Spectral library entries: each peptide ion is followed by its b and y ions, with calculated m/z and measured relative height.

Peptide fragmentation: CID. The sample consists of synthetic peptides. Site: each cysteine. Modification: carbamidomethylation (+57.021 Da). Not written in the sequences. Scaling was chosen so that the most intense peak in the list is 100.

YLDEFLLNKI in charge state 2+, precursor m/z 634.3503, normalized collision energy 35
260.197,6.0 y2+
277.155,10.0 b2+
374.240,9.0 y3+
392.182,8.0 b3+
487.324,12.0 y4+
496.277,6.0 y8++
521.224,12.0 b4+
568.803,100.0 b9++
600.408,10.0 y5+
668.293,6.0 b5+
747.476,8.0 y6+
781.377,16.0 b6+
876.519,8.0 y7+
894.461,11.0 b7+
991.546,30.0 y8+
1008.504,9.0 b8+
1104.630,1.0 y9+
1136.599,12.0 b9+

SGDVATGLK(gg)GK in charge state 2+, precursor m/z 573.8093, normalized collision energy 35
204.134,14.0 y2+
260.088,48.0 b3+
308.692,1.0 y5++
359.156,23.0 b4+
394.735,8.0 y7++
430.193,35.0 b5+
444.269,16.0 y8++
446.272,33.0 y3+
472.246,10.0 b9++
500.757,9.0 b10++
501.783,16.0 y9++
530.293,14.0 y10++
531.241,27.0 b6+
559.356,47.0 y4+
588.262,3.0 b7+
616.378,81.0 y5+
701.346,14.0 b8+
717.425,100.0 y6+
788.462,88.0 y7+
887.531,15.0 y8+
943.484,25.0 b9+
1000.506,9.0 b10+

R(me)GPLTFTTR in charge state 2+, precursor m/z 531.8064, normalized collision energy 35
175.119,49.0 y1+
228.146,8.0 b2+
262.645,3.0 y4++
270.169,6.0 b5++
276.167,14.0 y2+
313.169,3.0 y5++
325.198,6.0 b3+
369.711,4.0 y6++
377.214,10.0 y3+
394.227,4.0 b7++
418.237,53.0 y7++
438.282,33.0 b4+
444.751,8.0 b8++
446.748,18.0 y8++
539.330,27.0 b5+
625.330,34.0 y5+
686.398,68.0 b6+
738.414,13.0 y6+
787.446,56.0 b7+
835.467,76.0 y7+
888.494,71.0 b8+
892.489,100.0 y8+

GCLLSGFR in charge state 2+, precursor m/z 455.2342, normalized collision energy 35
175.119,4.0 y1+
218.059,38.0 b2+
322.187,4.0 y2+
331.143,50.0 b3+
346.708,1.0 y6++
379.209,33.0 y3+
426.723,4.0 y7++
444.228,43.0 b4+
466.241,78.0 y4+
531.260,20.0 b5+
579.325,100.0 y5+
588.281,2.0 b6+
692.409,78.0 y6+
735.349,4.0 b7+

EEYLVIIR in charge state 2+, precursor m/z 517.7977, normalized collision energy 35
175.119,4.0 y1+
259.092,3.0 b2+
288.203,23.0 y2+
388.755,6.0 y6++
401.287,100.0 y3+
422.156,3.0 b3+
500.355,45.0 y4+
535.240,1.0 b4+
613.440,7.0 y5+
634.308,3.0 b5+
776.503,8.0 y6+

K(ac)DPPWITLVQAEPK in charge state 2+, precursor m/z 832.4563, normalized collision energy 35
286.140,1.0 b2+
572.304,1.0 y5+
666.325,1.0 b5+
671.372,1.0 y6+
689.890,100.0 y12++
779.409,3.0 b6+
885.504,4.0 y8+
998.588,2.0 y9+
1092.609,2.0 b9+
1281.720,2.0 y11+
1378.773,8.0 y12+
1420.747,2.0 b12+

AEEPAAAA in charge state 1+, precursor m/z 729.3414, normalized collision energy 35
400.219,43.0 y5+
498.219,5.0 b5+
529.262,8.0 y6+
569.257,50.0 b6+
640.294,100.0 b7+

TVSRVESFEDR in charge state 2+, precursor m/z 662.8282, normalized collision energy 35
201.123,1.0 b2+
272.166,1.0 b5++
288.155,1.0 b3+
290.146,48.0 y2+
327.148,2.0 y5++
419.188,3.0 y3+
444.257,15.0 b4+
518.259,2.0 b9++
519.254,3.0 y8++
543.325,5.0 b5+
562.770,7.0 y9++
566.257,6.0 y4+
575.772,2.0 b10++
612.304,4.0 y10++
653.289,100.0 y5+
672.367,30.0 b6+
759.400,5.0 b7+
782.332,18.0 y6+
881.400,26.0 y7+
906.468,12.0 b8+
1035.510,100.0 b9+
1037.501,2.0 y8+
1150.537,86.0 b10+